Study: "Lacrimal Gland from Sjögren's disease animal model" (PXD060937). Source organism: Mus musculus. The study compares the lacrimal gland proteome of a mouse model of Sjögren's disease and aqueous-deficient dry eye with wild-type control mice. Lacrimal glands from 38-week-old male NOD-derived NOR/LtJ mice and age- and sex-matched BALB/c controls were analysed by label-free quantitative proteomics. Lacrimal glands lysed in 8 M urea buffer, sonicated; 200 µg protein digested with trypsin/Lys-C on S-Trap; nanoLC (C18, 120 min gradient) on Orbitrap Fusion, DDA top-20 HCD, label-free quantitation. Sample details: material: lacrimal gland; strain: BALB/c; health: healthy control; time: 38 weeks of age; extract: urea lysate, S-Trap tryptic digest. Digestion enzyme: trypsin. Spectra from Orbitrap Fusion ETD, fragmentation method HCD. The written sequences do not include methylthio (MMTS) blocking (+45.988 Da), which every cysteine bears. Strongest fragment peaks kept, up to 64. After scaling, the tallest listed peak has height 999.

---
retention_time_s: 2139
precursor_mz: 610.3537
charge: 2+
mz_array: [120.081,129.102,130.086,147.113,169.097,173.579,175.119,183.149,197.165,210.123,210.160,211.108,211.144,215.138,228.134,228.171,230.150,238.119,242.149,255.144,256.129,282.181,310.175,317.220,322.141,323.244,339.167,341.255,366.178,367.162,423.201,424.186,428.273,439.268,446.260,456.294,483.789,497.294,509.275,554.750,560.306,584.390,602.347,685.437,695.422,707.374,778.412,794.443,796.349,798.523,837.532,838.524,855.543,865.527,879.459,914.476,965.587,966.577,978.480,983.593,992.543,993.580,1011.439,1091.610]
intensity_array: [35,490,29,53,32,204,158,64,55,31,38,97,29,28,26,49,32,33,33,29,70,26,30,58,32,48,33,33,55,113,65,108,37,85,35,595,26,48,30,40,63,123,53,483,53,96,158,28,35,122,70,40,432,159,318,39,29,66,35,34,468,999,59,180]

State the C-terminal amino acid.
The residue is lysine (K).

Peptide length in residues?
Length: 11 residues.

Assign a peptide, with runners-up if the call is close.
KVITAFNEGLK - secure

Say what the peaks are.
[(120.08, "immonium F"), (129.10, "y(1)-H2O"), (130.09, "y(1)-NH3"), (147.11, "y(1)"), (210.16, "b(2)-H2O"), (211.14, "b(2)-NH3"), (228.17, "b(2)"), (317.22, "y(3)"), (323.24, "b(3)-H2O"), (341.26, "b(3)"), (446.26, "y(4)"), (560.31, "y(5)"), (707.37, "y(6)"), (778.41, "y(7)"), (879.46, "y(8)"), (992.54, "y(9)"), (1091.61, "y(10)")]

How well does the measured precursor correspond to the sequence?
The calculated m/z is 610.3559, so the error is -3.6 ppm.

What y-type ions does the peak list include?
y1, y3, y4, y5, y6, y7, y8, y9 and y10.

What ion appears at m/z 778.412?
Identity of m/z 778.412: y(7) - the last 7 residues (AFNEGLK), charge 1+.